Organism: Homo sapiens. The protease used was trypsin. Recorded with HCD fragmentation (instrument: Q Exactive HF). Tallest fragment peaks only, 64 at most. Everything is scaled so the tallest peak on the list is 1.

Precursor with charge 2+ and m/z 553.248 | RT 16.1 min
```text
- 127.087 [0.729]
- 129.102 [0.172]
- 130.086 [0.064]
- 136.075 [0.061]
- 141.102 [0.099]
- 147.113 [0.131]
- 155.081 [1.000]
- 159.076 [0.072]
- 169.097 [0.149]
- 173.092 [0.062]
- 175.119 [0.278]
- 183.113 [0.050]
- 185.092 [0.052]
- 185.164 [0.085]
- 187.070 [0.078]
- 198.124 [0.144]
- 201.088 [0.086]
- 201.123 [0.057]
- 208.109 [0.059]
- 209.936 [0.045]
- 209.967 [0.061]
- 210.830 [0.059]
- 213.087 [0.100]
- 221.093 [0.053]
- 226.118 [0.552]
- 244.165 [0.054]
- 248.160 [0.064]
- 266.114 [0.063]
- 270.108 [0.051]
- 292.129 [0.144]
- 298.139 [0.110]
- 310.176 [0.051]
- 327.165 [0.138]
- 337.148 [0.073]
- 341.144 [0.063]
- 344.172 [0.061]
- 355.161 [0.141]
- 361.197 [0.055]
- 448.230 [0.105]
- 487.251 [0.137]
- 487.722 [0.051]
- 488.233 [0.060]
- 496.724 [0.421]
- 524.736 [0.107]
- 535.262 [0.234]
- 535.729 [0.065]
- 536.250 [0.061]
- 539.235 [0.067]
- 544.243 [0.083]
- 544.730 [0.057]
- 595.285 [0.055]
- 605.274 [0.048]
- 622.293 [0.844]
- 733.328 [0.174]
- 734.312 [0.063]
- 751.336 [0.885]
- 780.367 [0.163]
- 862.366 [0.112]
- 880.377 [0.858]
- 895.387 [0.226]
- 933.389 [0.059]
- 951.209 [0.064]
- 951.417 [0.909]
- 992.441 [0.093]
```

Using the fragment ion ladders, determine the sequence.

The precursor is at m/z 553.248, its charge is 2+, and its neutral mass is 1104.481 Da.

Here is the y series, read from the C-terminus and starting from water plus a proton (19.018):
y1 175.119: +156.101 = R
y2 361.197: +186.078 = W
y3 448.230: +87.033 = S
y4 535.262: +87.032 = S
y5 622.293: +87.031 = S
y6 751.336: +129.043 = E
y7 880.377: +129.041 = E
y8 951.417: +71.040 = A
From the last y ion to the intact peptide (MH+): 154.07 = maybe G + P; order not shown

We read the b series from the N-terminus, starting from a proton (1.007):
b2 155.081: +154.074 = maybe G + P; order not shown
b3 226.118: +71.037 = A
b4 355.161: +129.043 = E

Partial sequence: [gap 154.074]AEESSSWR.

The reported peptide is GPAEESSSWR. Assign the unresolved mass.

The gap of 154.074 is GP, calculated 154.074.
Calculated mass 1104.484 Da; observed 1104.481 Da.

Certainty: 0.99
Peak identities: y1 +R 175.119, y2 +W 361.197, y3 +S 448.230, y4 +S 535.262, y5 +S 622.293, y6 +E 751.336, y7 +E 880.377, y8 +A 951.417, y9^2+ +P 524.736, b2 +GP 155.081, b3 +A 226.118, b4 +E 355.161, y2-17 344.172, y6-18 733.328, y6-17 734.312, y7-18 862.366, b3-18 208.109, b4-18 337.148, a2 127.087, a3 198.124, a4 327.165, precursor-18^2+ 544.243, precursor-17^2+ 544.730, int PA-28 141.102, int PA 169.097, int AE-28 173.092, int AE 201.088, int PAE 298.139